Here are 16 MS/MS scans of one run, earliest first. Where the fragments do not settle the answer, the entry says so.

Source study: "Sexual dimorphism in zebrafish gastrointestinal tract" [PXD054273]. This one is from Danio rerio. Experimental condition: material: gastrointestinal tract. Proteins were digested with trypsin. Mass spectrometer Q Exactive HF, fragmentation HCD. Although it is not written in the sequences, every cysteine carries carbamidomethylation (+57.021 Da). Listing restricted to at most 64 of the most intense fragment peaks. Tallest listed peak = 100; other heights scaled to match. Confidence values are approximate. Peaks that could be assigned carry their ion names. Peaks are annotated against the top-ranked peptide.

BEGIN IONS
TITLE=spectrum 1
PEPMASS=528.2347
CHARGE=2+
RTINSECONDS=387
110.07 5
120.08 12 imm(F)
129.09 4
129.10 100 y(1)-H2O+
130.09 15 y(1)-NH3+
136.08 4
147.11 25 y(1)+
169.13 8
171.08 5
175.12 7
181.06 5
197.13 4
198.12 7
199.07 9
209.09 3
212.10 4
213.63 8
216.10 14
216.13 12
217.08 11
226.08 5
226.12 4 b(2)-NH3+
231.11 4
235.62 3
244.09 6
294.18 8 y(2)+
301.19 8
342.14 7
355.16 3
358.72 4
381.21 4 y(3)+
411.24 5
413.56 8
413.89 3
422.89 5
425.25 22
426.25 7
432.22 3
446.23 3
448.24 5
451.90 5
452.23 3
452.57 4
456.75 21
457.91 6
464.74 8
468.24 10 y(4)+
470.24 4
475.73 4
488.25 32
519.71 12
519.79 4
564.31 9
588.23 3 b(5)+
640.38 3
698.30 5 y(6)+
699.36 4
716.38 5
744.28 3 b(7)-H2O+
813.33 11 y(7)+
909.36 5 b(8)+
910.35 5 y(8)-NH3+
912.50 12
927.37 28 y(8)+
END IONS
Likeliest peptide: KNDDDSSFK (confidence 0.99)
Bonds covered: 7 of 8

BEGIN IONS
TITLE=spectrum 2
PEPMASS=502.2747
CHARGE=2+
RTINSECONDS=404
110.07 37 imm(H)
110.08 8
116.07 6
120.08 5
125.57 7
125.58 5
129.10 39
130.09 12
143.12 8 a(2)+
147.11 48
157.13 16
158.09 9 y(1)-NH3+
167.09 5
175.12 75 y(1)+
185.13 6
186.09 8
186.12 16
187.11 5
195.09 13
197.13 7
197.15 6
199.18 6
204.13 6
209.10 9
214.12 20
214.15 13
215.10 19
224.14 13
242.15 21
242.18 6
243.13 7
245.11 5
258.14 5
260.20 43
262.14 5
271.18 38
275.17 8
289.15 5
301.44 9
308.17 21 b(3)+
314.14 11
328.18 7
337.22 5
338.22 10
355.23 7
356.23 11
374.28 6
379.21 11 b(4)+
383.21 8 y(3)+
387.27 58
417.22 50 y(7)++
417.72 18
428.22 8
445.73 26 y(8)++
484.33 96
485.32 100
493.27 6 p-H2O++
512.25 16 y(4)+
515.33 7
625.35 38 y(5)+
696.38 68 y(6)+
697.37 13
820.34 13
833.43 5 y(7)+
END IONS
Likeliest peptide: IGHAIEHAR (confidence 0.99)
Bonds covered: 7 of 8

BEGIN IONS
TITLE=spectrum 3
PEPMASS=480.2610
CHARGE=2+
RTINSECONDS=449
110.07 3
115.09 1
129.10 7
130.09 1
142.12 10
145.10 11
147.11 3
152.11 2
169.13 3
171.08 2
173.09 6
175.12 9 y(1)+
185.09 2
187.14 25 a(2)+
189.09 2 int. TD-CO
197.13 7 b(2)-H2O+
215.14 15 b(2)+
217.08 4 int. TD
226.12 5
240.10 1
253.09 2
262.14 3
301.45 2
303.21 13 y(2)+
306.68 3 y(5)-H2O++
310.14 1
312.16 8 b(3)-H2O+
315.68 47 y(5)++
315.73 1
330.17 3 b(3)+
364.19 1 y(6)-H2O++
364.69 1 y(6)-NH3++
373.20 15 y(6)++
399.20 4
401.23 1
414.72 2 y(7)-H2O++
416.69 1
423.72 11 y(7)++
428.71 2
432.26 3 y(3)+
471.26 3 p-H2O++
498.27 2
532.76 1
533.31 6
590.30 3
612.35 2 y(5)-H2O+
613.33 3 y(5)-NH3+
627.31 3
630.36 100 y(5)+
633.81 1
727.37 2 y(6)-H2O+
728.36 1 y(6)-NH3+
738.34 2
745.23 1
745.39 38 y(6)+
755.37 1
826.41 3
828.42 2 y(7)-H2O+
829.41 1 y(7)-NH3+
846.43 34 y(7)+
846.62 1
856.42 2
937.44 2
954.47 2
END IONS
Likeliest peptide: ITDPTEKR (confidence 0.99)
Bonds covered: 6 of 7

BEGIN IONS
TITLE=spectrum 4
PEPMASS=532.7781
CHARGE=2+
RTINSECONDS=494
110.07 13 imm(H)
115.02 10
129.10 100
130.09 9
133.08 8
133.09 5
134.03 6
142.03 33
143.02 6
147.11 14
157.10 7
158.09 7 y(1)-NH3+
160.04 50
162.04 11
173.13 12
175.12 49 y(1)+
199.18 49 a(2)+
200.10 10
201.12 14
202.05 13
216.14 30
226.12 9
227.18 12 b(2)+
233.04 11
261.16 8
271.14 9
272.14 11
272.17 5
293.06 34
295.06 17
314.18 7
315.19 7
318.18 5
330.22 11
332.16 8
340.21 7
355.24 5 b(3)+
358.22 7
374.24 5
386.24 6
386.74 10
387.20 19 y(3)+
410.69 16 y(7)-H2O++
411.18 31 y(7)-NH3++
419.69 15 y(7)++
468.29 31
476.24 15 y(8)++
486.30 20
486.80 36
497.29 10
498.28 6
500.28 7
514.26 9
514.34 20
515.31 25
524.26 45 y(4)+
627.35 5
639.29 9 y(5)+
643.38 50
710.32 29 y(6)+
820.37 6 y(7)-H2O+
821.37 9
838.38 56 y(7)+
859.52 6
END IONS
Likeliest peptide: LIQADHPDR (confidence 0.99)
Bonds covered: 7 of 8

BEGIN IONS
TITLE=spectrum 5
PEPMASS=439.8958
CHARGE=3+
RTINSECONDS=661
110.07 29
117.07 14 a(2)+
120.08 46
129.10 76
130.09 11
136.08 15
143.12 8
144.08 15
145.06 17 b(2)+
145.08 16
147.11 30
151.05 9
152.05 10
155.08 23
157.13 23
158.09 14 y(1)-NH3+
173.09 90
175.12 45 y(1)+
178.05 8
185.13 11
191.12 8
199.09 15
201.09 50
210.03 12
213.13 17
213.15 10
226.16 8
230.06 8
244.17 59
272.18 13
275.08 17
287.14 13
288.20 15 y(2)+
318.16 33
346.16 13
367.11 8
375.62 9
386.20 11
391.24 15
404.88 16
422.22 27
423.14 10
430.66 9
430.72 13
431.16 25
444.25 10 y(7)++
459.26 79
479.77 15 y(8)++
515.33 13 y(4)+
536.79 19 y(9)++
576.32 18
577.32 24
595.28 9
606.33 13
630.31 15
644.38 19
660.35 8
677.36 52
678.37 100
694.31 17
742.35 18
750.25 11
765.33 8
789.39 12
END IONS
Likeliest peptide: SGTNADKENLIR (confidence 0.90)
Bonds covered: 7 of 11

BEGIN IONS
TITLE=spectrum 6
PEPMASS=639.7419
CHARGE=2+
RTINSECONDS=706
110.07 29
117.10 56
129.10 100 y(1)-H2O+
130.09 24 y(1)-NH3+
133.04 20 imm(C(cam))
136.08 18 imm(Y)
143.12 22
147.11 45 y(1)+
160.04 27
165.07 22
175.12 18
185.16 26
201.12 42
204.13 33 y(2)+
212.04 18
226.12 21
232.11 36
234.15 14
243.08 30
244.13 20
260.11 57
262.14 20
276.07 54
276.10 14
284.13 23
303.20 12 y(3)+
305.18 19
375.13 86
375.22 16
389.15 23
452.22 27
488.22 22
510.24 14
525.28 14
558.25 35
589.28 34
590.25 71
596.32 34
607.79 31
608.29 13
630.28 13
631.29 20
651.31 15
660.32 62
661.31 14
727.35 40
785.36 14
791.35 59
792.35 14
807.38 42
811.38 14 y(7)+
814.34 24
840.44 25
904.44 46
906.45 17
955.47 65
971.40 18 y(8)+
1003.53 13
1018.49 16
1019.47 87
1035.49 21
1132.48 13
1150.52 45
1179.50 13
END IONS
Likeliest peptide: M(ox)CCCAYNVGK (confidence 0.90)
Bonds covered: 5 of 9
Probably mixed in: VCDLMAHM(ox)ASK (2+, m/z 639.79): y(2)+ 234.15, b(2)+ 260.11, y(3)+ 305.18, b(3)+ 375.13, y(4)+ 452.22, b(4)+ 488.22, y(5)+ 589.28, y(6)+ 660.32, y(7)+ 791.35, y(8)+ 904.44, y(9)+ 1019.47, y(10)+ 1179.50

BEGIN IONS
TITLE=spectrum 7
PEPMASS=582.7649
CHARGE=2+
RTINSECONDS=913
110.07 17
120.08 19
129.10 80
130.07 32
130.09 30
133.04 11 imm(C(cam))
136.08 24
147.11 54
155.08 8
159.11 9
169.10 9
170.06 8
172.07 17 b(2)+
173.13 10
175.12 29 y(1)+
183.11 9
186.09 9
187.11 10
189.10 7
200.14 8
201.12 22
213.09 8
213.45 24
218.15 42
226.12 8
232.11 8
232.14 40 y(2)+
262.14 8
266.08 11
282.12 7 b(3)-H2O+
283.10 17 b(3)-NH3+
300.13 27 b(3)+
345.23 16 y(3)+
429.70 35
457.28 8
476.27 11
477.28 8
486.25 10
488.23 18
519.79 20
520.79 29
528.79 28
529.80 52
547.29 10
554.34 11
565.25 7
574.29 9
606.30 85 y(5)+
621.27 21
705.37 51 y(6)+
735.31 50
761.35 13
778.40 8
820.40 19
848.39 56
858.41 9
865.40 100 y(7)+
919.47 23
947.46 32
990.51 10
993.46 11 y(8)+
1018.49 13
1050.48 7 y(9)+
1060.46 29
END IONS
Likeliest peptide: NGQCVNM(ox)IGR (confidence 0.99)
Bonds covered: 8 of 9

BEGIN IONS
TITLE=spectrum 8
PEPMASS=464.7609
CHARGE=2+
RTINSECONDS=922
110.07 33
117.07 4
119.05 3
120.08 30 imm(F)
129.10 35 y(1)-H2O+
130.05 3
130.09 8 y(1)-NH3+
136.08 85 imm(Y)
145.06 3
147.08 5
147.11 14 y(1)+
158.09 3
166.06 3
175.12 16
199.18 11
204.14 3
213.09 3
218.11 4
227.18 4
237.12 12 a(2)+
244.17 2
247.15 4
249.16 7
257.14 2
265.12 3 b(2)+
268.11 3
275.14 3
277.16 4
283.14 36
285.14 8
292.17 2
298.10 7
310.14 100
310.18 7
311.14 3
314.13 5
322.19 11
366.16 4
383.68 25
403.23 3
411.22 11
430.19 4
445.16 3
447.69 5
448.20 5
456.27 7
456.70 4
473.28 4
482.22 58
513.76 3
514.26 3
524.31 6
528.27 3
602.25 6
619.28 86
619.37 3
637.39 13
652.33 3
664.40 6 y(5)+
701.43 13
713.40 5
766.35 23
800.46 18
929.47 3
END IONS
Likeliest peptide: TYIKFEK (confidence 0.65)

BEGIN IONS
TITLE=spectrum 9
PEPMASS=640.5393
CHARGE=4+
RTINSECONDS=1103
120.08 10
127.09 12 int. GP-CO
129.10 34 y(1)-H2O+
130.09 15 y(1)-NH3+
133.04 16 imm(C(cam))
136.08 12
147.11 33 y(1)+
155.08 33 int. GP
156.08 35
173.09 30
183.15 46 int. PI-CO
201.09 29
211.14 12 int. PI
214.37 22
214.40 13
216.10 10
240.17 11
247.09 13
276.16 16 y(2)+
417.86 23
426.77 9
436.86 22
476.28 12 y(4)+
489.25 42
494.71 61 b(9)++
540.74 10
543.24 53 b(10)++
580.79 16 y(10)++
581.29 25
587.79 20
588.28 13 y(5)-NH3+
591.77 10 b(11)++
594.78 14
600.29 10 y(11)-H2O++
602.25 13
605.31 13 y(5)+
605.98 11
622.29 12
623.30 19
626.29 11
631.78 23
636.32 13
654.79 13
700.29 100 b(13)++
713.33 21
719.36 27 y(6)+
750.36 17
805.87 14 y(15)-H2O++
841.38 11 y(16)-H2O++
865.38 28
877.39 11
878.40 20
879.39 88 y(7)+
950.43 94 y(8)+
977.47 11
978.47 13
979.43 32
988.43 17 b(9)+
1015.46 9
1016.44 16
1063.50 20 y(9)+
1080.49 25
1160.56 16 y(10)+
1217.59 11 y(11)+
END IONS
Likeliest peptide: KDKEDEDAGPPCGPIACNETVEK (confidence 0.99)
Bonds covered: 13 of 22

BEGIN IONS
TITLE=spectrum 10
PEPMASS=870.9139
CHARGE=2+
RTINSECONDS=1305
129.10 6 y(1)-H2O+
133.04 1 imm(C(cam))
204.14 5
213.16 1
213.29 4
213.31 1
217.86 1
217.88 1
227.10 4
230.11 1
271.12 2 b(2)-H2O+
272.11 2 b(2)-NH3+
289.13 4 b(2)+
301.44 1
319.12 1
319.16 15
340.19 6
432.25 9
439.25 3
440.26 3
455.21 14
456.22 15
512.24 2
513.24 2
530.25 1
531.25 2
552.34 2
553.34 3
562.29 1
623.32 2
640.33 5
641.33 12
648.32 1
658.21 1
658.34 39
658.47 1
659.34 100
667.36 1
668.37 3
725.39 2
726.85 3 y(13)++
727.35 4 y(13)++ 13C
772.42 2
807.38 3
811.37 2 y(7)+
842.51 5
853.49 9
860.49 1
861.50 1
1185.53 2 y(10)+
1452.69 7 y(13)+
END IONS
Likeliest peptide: KCPGICTIYGSGHYK (confidence 0.90)
Bonds covered: 3 of 14

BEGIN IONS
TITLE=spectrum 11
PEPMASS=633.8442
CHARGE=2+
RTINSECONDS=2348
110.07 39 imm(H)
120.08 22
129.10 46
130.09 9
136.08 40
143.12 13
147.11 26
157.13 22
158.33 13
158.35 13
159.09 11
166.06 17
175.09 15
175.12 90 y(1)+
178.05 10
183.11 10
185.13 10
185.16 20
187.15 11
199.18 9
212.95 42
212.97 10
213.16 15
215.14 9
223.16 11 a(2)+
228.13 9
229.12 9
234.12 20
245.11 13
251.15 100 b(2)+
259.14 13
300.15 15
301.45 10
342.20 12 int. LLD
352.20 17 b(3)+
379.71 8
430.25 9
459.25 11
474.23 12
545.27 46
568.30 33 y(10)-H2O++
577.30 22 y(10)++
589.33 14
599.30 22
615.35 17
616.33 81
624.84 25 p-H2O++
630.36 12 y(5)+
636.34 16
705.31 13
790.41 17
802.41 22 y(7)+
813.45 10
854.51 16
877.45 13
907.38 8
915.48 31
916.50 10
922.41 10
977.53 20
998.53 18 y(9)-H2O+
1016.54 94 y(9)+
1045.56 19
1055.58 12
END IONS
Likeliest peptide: LHTLGDNLLDR (confidence 0.99)
Bonds covered: 6 of 10

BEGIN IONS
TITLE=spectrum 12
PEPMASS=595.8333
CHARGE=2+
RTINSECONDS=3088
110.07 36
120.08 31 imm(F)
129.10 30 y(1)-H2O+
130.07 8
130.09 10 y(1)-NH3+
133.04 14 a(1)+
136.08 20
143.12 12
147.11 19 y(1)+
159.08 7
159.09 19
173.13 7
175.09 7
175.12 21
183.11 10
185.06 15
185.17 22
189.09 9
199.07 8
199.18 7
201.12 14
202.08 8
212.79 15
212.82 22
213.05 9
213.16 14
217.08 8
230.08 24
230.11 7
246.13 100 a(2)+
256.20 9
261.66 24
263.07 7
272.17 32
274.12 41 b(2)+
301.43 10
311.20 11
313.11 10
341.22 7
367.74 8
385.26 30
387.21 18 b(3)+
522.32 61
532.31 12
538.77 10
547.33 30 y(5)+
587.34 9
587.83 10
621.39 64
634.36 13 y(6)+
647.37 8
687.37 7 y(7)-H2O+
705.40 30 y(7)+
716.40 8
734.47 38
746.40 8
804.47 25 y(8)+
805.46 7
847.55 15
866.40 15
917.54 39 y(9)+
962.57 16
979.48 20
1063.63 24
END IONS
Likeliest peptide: CILVASPGFVK (confidence 0.99)
Bonds covered: 6 of 10

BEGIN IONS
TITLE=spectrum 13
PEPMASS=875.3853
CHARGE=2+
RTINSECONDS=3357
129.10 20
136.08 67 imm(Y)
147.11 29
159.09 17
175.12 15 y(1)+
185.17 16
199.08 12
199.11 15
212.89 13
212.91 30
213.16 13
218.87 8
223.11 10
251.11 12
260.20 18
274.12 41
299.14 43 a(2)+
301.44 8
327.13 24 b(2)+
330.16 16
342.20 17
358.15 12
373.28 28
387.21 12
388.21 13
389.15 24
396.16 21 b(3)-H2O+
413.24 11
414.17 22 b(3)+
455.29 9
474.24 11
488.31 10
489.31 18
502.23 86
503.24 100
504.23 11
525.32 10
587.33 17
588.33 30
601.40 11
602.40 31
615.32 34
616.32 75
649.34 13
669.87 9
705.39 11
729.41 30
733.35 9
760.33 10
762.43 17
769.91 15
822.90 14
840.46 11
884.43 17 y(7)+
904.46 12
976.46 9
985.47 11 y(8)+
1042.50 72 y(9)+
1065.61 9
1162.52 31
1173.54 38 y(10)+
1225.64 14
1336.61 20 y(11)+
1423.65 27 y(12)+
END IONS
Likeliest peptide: YYSYMGTCTYTLAR (confidence 0.99)
Bonds covered: 7 of 13
Probably mixed in: LVEALCAEHQINLIK (2+, m/z 875.98): y(1)+ 147.11, b(2)+ 213.16, y(2)+ 260.20, b(3)+ 342.20, y(3)+ 373.28, b(4)+ 413.24, y(9)+ 1065.61, y(10)+ 1225.64

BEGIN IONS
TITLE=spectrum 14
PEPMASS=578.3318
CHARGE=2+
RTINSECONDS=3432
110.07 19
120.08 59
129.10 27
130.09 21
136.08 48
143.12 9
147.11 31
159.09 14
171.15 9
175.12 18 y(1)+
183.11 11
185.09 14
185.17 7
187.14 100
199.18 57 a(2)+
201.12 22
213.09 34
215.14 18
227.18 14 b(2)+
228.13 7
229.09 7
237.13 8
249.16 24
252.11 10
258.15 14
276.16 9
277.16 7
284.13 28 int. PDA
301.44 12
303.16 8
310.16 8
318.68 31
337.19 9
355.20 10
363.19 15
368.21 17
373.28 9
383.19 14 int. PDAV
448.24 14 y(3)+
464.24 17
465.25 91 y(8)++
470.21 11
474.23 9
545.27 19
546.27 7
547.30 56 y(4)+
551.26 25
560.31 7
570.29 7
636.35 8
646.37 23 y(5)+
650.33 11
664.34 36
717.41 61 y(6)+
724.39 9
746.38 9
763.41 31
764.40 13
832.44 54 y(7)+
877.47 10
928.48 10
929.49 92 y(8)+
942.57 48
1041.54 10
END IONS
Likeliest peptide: LLPDAVVCLR (confidence 0.99)
Bonds covered: 7 of 9

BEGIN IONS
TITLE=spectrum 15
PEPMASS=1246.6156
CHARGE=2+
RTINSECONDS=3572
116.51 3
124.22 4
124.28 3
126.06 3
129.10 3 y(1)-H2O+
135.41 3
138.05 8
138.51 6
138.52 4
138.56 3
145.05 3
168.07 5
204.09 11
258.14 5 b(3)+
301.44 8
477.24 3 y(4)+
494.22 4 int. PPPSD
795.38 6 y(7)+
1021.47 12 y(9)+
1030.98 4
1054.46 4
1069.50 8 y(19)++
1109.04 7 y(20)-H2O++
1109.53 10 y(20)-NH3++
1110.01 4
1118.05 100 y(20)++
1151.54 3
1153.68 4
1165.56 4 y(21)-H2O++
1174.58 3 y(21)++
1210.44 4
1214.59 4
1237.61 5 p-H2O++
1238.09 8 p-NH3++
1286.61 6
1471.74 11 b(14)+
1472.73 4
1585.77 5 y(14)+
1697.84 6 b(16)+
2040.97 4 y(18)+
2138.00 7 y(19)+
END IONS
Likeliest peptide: SGIPPPSDRPPQLEPEGNFSGWK (confidence 0.90)
Bonds covered: 8 of 22

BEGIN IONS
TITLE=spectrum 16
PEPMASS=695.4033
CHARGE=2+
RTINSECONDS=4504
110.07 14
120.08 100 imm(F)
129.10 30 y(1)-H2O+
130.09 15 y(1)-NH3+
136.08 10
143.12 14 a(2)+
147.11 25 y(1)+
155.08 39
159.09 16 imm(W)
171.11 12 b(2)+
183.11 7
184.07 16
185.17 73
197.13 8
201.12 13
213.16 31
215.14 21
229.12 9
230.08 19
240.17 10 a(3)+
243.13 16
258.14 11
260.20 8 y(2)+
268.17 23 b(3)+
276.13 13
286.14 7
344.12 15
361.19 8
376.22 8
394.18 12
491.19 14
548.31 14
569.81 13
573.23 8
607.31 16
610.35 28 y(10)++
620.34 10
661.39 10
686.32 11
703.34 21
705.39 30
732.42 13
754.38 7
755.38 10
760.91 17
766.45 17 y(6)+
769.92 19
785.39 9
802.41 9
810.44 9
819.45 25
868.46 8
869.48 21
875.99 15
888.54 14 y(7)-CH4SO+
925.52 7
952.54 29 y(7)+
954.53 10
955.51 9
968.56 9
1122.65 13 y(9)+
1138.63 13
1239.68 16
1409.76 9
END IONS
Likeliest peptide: VAPGIWFM(ox)VLLK (confidence 0.99)
Bonds covered: 6 of 11